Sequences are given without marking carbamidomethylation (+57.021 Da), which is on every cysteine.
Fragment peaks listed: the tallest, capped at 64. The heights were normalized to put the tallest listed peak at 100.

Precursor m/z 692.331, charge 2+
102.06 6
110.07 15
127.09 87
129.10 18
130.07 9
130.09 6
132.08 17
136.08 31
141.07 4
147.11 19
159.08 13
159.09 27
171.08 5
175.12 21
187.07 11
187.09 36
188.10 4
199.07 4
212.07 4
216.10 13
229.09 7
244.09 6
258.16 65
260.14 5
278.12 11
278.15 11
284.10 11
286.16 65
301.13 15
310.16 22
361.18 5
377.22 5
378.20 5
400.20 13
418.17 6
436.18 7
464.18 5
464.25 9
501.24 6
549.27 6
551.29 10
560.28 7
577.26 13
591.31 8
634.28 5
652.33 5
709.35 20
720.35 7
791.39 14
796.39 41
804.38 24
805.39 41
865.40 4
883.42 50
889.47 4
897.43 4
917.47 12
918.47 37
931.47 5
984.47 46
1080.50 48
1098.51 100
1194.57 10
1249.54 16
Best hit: VWNTSSGTSSVMK, 99%
Modified residues: none
Molecular formula: C58H94N16O21S
Calculated monoisotopic mass: 1382.6500 Da
Share of listed intensity explained: 53%
Cleavages seen: 11 of 12
Protein: Uncharacterized protein (Tb07.26A24.470, Q57X86)
Protein positions: 440-452
Organism: Trypanosoma brucei
Neutral mass: 1382.647 Da
Residues whose order the peaks leave open: V1-W2
Explained peaks: 147.11 [y1 +K], 278.15 [y2 +M], 377.22 [y3 +V], 464.25 [y4 +S], 551.29 [y5 +S], 652.33 [y6 +T], 709.35 [y7 +G], 796.39 [y8 +S], 883.42 [y9 +S], 984.47 [y10 +T], 1098.51 [y11 +N], 286.16 [b2 +VW], 400.20 [b3 +N], 129.10 [y1-H2O], 130.09 [y1-NH3], 260.14 [y2-H2O], 865.40 [y9-H2O], 1080.50 [y11-H2O], 634.28 [y12-NH3²⁺], 258.16 [a2], 141.07 [GT-H2O internal], 159.08 [GT internal], 188.10 [NT-CO internal], 216.10 [NT internal], 301.13 [WN internal], 159.09 [immonium W]

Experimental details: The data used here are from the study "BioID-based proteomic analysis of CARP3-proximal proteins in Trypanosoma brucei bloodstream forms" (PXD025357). The biological source of the sample is Trypanosoma brucei. The sample: material: cells; time: bloodstream form. Proteolysis: trypsin. Recorded on Q Exactive. Peaks come from MaxQuant's processed lists, in which most multiply charged fragments are given as 1+.